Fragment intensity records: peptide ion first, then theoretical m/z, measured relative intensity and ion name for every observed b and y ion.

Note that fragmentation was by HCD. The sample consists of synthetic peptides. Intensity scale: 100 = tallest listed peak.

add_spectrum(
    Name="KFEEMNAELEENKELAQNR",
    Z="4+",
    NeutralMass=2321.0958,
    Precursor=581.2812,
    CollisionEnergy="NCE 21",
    MZ=[209.114,244.632,276.171,289.162,301.174,333.152,367.860,390.173,405.213,410.874,417.220,425.692,429.743,448.569,486.765,488.258,490.213,491.583,515.262,531.580,534.256,546.755,551.286,553.276,574.594,596.956,601.342,611.276,612.289,615.807,635.968,665.296,672.349,675.798,730.384,732.008,736.871,772.389,779.339,796.867,829.411,850.376,861.388,917.930,953.449,979.419,1092.503],
    i=[1,4,2,3,2,1,1,8,4,2,13,14,1,15,7,19,9,3,4,1,12,4,23,2,2,1,5,2,1,73,1,12,100,1,3,1,38,16,17,2,6,16,16,7,1,18,3],
    ann=["y3++","y4++","b2","y2","y5++","b5++","y9+++","b6++","b3","y10+++","y3","b7++","y7++","y11+++","y8++","y4","b8++","y12+++","y13+++","b13+++","b4","b9++","y9++","y14+++","b14+++","y15+++","y5","b10++","b15+++","y10++","b16+++","b5","y11++","b11++","y6","y18+++","y12++","y13++","b6","b13++","y14++","b7","b14++","b15++","b16++","b8","b9"]
)

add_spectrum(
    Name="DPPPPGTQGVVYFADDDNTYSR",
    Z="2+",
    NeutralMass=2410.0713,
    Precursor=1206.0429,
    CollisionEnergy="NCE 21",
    MZ=[213.087,310.140,407.193,640.305,790.373,1002.950,1045.531,1051.477,1056.423,1100.003,1148.529,1203.491,1208.595,1366.555,1465.623,1621.713],
    i=[1,3,1,1,1,1,2,3,1,100,12,1,1,2,1,1],
    ann=["b2","b3","b4","y5","b8","y18++","b11","y19++","y9","y20++","y21++","y10","b12","y11","y12","y14"]
)

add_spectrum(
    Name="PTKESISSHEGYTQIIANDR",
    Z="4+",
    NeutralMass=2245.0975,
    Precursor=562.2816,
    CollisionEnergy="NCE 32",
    MZ=[175.119,199.108,290.146,294.659,327.203,385.188,404.189,456.245,472.900,473.225,475.226,484.246,515.911,543.277,548.767,577.278,588.310,656.361,658.810,701.394,708.847,709.333,773.363,829.905,967.484],
    i=[16,6,3,7,5,2,17,4,6,4,100,3,2,2,4,12,96,5,25,28,7,25,53,11,3],
    ann=["y1","b2","y2","y5++","b3","b11+++","y3","b4","y12+++","b13+++","y4","b9++","b14+++","b5","b10++","b11++","y5","b6","b12++","y6","y12++","b13++","b14++","b15++","b9"]
)

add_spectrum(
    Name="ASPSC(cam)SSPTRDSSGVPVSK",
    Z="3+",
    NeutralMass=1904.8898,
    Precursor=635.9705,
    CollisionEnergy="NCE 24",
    MZ=[147.113,159.076,234.145,343.161,430.266,503.192,516.278,573.746,586.356,615.328,658.844,660.778,673.388,702.360,760.420,782.375,787.349,825.891,874.418],
    i=[1,23,3,2,6,1,1,1,2,11,9,1,2,18,1,26,2,27,100],
    ann=["y1","b2","y2","b4","y4","b5","y10++","b11++","y6","y12++","y13++","b13++","y7","y14++","y8","y15++","b16++","y16++","y17++"]
)

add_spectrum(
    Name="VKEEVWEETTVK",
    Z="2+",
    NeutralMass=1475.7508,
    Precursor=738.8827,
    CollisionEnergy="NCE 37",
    MZ=[147.113,228.171,246.181,347.229,357.213,448.277,486.256,577.319,585.324,689.348,706.362,771.404,892.441,900.446,991.509,1029.489,1120.552,1130.536,1231.584,1249.595,1377.690],
    i=[62,74,38,45,66,78,40,60,13,31,59,7,100,5,42,5,42,5,20,71,3],
    ann=["y1","b2","y2","y3","b3","y4","b4","y5","b5","y11++","y6","b6","y7","b7","y8","b8","y9","b9","b10","y10","y11"]
)

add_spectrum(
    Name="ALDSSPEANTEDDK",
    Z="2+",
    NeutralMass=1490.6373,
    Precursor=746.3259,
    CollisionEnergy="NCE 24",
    MZ=[147.113,185.128,262.140,300.155,377.167,387.187,461.193,474.219,506.209,509.720,553.236,571.272,596.752,607.257,654.265,700.315,710.807,721.300,771.352,792.337,885.395,921.380,986.443,1018.432,1105.464,1115.485,1192.496,1230.512,1307.523,1345.539,1420.607],
    i=[2,30,5,31,5,12,1,24,4,24,7,1,1,6,6,2,3,8,2,8,1,4,1,100,17,1,13,1,22,1,1],
    ann=["y1","b2","y2","b3","y3","b4","y8++","b5","y4","y9++","y10++","b6","y11++","y5","y12++","b7","y13++","y6","b8","y7","b9","y8","b10","y9","y10","b11","y11","b12","y12","b13","y13"]
)

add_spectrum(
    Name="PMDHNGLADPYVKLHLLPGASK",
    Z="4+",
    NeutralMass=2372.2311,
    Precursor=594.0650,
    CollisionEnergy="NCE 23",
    MZ=[147.113,229.101,230.132,234.145,298.118,326.629,362.203,383.171,411.745,418.690,459.256,468.287,474.954,476.203,481.186,513.296,517.926,524.729,532.335,536.975,563.612,572.340,581.869,601.307,606.261,631.691,639.001,652.251,663.401,677.378,685.424,711.927,715.720,743.049,759.400,765.335,769.440,804.959,822.483,836.372,844.914,890.012,901.456,951.399,957.998],
    i=[4,1,3,2,4,9,3,20,3,15,18,3,83,80,3,18,3,3,3,8,6,6,7,8,3,3,12,5,8,4,4,100,10,2,11,6,28,41,3,6,2,5,2,26,2],
    ann=["y1","b2","y5++","y2","b5++","b6++","y4","b7++","y8++","b8++","y5","y9++","y13+++","b9++","b4","y14+++","b14+++","b10++","y10++","y15+++","b15+++","y6","y11++","b16+++","b11++","y18+++","b17+++","b6","y12++","y19+++","y7","y13++","y20+++","b21+++","y21+++","b7","y14++","y15++","y8","b8","b15++","y17++","b16++","b9","b17++"]
)

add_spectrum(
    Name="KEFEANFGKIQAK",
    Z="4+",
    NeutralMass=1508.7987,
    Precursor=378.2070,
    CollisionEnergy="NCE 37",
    MZ=[147.113,218.150,258.145,294.197,322.708,346.208,396.242,405.213,459.293,534.256,587.388,605.293,644.409],
    i=[100,94,57,8,53,47,20,81,99,29,18,12,68],
    ann=["y1","y2","b2","y5++","y6++","y3","y7++","b3","y4","b4","y5","b5","y6"]
)

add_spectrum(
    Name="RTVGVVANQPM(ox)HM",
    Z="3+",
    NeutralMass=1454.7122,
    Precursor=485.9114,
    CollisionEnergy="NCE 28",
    MZ=[150.058,257.161,258.156,266.106,287.117,306.695,342.214,357.224,387.157,399.235,414.246,422.676,434.153,463.264,513.314,531.205,612.383,659.264,683.420,773.307,797.463,844.344,925.521,943.412],
    i=[4,3,1,11,19,9,7,1,2,5,20,2,4,10,100,63,72,3,31,11,13,11,4,2],
    ann=["y1","b5++","b2","y4++","y2","b6++","b7++","b3","y6++","b8++","b4","y7++","y3","b9++","b5","y4","b6","y5","b7","y6","b8","y7","b9","y8"]
)

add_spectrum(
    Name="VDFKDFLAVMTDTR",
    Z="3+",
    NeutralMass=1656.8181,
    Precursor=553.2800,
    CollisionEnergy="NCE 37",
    MZ=[175.119,215.103,276.167,312.145,362.171,391.194,490.266,492.241,623.282,648.834,722.350,752.361,793.387,865.445,906.471,936.483,1035.551,1053.540,1168.567],
    i=[12,6,100,1,3,14,3,46,67,1,26,13,15,8,2,12,2,2,3],
    ann=["y1","b2","y2","y5++","b3","y3","b4","y4","y5","y11++","y6","b6","y7","b7","y8","b8","b9","y9","y10"]
)

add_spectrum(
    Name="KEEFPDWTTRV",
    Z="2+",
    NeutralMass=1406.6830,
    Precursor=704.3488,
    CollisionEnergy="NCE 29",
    MZ=[258.145,274.187,375.235,387.187,437.725,476.283,511.259,517.235,534.256,631.309,645.809,662.362,746.336,777.389,874.442,932.415,1021.510,1033.463,1134.510,1150.553,1279.595],
    i=[12,1,3,13,6,7,2,4,24,2,7,36,13,7,100,2,30,1,1,33,25],
    ann=["b2","y2","y3","b3","y7++","y4","y8++","b8++","b4","b5","b10++","y5","b6","y6","y7","b7","y8","b8","b9","y9","y10"]
)

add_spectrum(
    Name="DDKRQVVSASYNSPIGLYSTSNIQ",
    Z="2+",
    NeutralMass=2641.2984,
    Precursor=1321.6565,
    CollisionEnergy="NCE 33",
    MZ=[147.076,260.160,374.203,515.257,643.316,649.315,682.334,725.850,742.384,774.376,830.918,841.453,859.429,928.485,999.522,1086.554,1192.621,1249.617],
    i=[100,70,15,25,22,11,12,13,35,7,12,46,14,14,14,12,18,10],
    ann=["y1","y2","y3","b4","b5","y6","b12++","b13++","b6","b14++","b15++","b7","b16++","b8","b9","b10","y11","b11"]
)

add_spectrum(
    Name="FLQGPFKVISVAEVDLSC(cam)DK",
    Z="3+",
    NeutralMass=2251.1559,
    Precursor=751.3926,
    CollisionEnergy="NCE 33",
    MZ=[147.113,261.160,262.140,389.218,422.170,446.240,459.266,509.202,559.324,622.286,644.377,690.361,737.313,818.456,836.382,903.969,917.524,932.480,965.424,1030.608,1036.462,1117.641,1135.530,1216.709,1222.562,1287.746,1335.646,1416.789,1434.714],
    i=[14,29,14,16,41,8,9,69,13,58,5,5,100,15,72,7,37,7,59,17,70,22,10,9,32,8,10,6,6],
    ann=["y1","b2","y2","b3","y3","b4","b8++","y4","b10++","y5","b12++","b6","y6","b7","y7","y16++","b8","y17++","y8","b9","y9","b10","y10","b11","y11","b12","y12","b13","y13"]
)